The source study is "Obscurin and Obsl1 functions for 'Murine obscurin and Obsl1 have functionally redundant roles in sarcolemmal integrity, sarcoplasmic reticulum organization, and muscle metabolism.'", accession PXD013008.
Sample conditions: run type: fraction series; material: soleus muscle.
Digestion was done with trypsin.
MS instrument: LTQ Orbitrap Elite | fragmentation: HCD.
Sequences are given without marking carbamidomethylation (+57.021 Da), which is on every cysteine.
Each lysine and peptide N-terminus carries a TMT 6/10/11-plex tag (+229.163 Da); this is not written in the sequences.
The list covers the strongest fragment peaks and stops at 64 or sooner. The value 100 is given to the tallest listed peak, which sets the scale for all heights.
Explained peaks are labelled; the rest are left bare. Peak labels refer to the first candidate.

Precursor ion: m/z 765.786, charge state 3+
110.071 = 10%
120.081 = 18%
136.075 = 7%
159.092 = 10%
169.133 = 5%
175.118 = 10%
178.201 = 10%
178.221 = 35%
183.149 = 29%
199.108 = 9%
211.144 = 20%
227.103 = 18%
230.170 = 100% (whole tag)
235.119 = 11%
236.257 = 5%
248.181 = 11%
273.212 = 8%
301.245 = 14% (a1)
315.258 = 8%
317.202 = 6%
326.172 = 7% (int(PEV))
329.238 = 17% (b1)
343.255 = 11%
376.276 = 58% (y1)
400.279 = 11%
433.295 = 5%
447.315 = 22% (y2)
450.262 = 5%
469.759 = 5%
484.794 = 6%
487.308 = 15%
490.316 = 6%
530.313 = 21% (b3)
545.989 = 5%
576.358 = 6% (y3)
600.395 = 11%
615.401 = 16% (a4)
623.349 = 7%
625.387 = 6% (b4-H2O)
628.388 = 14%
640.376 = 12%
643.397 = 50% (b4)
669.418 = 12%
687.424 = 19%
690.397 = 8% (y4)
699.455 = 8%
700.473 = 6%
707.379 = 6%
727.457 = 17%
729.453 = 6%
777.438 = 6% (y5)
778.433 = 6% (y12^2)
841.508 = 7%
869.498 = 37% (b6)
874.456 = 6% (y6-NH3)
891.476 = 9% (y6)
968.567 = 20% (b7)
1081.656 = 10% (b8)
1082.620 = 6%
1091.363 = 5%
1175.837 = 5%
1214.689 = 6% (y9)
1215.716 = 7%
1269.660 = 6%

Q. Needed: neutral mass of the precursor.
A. By the relation M = (m/z − 1.00728) × 3, M is 2294.336 Da.

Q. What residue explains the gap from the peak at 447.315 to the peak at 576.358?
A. Spacing 129.043 -> glutamate (E), residue mass 129.043.

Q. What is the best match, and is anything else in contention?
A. VNSLPEVLPILNSNEAK (prob. 0.99)